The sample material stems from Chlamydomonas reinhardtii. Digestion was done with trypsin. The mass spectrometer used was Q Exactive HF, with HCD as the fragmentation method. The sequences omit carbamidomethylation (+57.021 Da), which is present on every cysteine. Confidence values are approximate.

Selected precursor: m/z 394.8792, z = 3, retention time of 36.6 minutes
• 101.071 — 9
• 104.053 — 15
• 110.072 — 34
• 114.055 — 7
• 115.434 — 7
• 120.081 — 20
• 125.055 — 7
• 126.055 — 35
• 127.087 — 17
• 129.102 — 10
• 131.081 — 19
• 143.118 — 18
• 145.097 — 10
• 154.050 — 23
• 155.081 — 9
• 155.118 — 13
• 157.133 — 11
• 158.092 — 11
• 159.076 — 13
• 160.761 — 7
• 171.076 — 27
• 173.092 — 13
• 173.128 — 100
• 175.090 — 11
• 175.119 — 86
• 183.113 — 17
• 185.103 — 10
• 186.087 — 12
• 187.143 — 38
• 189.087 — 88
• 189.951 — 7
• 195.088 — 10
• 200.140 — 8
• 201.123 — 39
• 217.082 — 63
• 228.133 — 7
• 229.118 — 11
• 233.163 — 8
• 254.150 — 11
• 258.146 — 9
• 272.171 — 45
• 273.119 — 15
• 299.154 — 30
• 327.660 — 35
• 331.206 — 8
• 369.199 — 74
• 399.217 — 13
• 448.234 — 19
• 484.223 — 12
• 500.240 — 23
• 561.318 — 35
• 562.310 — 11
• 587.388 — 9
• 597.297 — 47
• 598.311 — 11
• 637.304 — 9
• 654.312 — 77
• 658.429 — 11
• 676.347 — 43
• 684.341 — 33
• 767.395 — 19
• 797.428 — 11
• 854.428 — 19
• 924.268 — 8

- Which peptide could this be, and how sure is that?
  {"LSANLSLDGHR": "secure, 99%"}

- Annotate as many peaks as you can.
  110.072 = imm(H), 158.092 = y1-NH3, 173.128 = a2, 175.119 = y1, 183.113 = b2-H2O, 185.103 = y3 2+, 201.123 = b2, 254.150 = b3-H2O, 273.119 = internal-SAN, 369.199 = y3, 399.217 = y7 2+, 484.223 = y4, 684.341 = y6, 797.428 = y7, 854.428 = b9-NH3

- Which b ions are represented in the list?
  b2.